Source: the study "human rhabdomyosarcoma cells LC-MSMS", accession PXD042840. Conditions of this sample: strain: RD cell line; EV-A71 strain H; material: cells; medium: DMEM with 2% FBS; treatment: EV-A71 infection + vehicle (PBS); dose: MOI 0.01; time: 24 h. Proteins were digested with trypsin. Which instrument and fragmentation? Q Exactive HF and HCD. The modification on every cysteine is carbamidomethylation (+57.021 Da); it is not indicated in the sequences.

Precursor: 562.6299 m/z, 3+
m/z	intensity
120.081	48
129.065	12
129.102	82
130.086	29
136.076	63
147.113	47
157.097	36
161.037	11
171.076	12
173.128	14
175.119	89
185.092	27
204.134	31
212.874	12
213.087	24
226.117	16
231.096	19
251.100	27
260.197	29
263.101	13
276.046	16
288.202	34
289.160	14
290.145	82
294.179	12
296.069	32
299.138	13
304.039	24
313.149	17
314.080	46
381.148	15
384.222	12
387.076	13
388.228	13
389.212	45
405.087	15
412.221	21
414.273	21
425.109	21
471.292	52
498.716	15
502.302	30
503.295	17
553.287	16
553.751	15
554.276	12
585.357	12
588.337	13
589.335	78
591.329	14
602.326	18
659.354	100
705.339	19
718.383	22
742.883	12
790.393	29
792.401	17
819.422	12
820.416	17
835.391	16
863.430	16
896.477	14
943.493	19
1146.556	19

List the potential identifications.
SPQVKPASTMGMGPLGK (confidence 99%)

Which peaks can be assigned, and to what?
147.113: y1; 204.134: y2; 414.273: y4; 471.292: y5; 602.326: y6; 659.354: y7; 790.393: y8; 1146.556: y12; 185.092: b2; 313.149: b3; 412.221: b4; 896.477: b9; 129.102: y1-H2O; 130.086: y1-NH3; 742.883: y15-NH3(2+); 389.212: b8-H2O(2+); 157.097: a2; 384.222: a4

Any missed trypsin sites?
None.

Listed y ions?
y1, y2, y4, y5, y6, y7, y8 and y12.

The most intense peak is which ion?
m/z: 659.354 | Ion: y7 | Description: the last 7 residues (GMGPLGK), charge 1+